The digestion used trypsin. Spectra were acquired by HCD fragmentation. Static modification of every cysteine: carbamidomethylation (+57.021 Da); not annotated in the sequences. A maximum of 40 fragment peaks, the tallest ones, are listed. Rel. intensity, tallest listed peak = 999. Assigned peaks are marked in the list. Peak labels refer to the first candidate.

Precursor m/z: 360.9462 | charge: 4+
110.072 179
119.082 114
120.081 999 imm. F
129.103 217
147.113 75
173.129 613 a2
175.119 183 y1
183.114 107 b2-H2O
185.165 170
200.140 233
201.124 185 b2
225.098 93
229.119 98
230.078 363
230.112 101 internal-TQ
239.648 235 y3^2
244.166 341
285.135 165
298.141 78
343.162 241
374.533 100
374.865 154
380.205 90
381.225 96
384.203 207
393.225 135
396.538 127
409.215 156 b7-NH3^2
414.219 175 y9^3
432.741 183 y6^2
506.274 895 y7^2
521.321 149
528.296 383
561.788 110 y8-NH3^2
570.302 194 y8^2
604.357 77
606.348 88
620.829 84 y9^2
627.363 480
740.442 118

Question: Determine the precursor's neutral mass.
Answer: 1439.756 Da; that is (m/z − 1.00728) times 4.

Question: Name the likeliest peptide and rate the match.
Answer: SLTQFKEEFRR, 99%

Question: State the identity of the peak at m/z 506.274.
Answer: The peak at m/z 506.274 comes from y7^2, that is, the last 7 residues (FKEEFRR), charge 2+.